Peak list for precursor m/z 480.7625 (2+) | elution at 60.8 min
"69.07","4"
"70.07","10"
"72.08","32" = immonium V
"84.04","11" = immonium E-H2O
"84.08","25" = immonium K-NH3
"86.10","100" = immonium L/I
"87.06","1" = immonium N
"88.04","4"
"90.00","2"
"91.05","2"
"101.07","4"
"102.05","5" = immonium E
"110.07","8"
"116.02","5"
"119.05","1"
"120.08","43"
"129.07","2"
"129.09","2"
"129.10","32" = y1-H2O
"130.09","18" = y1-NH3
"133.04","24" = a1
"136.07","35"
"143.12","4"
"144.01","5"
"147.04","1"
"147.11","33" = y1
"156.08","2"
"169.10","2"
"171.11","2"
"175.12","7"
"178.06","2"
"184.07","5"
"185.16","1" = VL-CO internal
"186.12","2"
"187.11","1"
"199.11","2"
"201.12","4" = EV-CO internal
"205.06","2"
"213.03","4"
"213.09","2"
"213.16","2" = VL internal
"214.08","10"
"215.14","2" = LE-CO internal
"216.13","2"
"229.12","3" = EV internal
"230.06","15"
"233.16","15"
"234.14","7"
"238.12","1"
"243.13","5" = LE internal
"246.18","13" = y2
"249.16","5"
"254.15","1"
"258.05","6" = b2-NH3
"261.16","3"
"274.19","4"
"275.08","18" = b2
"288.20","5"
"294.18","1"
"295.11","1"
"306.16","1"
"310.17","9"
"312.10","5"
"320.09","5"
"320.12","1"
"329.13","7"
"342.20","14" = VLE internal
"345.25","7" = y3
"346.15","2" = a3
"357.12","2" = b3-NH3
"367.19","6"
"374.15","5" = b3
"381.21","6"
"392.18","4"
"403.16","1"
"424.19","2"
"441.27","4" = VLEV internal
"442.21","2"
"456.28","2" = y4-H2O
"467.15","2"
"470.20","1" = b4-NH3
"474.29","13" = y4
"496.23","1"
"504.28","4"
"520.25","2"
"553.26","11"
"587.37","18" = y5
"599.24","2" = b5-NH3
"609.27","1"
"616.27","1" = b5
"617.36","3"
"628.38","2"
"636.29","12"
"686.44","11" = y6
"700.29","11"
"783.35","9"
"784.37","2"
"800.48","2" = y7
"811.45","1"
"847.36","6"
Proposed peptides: {"C(cam)NVLEVVK": "confident"}
Chemical formula: C41H73N11O13S | Monoisotopic mass: 959.5110 Da | Share of listed intensity explained: 55% | Cleavages seen: 7 of 7 | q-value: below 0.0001 | Measured neutral mass: 959.510 Da | Stretches of unproven order: none

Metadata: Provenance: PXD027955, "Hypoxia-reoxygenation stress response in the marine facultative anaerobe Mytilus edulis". The sample material stems from Mytilus edulis. Sample conditions: material: digestive gland mitochondria; extract: phosphoprotein enrichment; treatment: normoxic control. Proteolysis was carried out with trypsin. MS used: Q Exactive.